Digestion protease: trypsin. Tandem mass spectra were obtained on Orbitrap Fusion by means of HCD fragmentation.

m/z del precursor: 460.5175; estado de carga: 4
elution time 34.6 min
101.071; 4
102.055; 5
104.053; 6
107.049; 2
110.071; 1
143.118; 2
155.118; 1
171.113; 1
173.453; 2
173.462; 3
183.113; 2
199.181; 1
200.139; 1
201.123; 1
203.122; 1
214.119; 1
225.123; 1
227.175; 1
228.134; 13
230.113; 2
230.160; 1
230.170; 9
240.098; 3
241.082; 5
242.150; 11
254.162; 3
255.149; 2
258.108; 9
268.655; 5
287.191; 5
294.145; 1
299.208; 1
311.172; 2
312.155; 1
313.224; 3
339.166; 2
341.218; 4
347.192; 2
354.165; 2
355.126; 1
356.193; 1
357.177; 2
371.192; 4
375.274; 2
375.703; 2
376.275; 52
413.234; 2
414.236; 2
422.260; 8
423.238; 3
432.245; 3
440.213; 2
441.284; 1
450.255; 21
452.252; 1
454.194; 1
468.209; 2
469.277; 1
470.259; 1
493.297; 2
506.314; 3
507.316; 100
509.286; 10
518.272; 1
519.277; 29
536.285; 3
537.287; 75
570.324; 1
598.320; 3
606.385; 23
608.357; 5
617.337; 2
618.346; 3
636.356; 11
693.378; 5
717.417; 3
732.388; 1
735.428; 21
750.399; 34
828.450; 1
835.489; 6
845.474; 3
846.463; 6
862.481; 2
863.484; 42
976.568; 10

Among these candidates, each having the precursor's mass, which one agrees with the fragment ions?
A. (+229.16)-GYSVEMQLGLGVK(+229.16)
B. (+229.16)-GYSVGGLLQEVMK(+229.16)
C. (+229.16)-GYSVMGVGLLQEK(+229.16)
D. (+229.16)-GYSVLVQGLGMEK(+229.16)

B
Matched b and y ions by option: 5 for A, 14 for B, 5 for C and 10 for D.

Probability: 0.99
Identified fragments: 101.071: Imm-Q; 102.055: Imm-E; 104.053: Imm-M; 143.118: internal GL-CO; 171.113: internal GL; 199.181: internal LL-CO; 214.119: internal VGG; 227.175: internal LL; 228.134: internal GGL; 230.113: internal QE-CO; 230.170: intact tag; 240.098: internal QE-H2O; 242.150: internal LQ; 254.162: y2^2; 258.108: internal QE; 287.191: b1; 339.166: internal QEV-H2O; 341.218: internal GGLL; 357.177: internal QEV; 371.192: internal LQE; 376.275: y1; 422.260: a2; 423.238: y5-H2O^2; 432.245: y5^2; 450.255: b2; 470.259: internal LQEV; 507.316: y2; 519.277: b3-H2O; 537.287: b3; 606.385: y3; 608.357: a4; 618.346: b4-H2O; 636.356: b4; 693.378: b5; 717.417: y4-H2O; 732.388: b6-H2O; 735.428: y4; 750.399: b6; 835.489: a7; 845.474: b7-H2O; 846.463: y5-NH3; 863.484: b7; 976.568: b8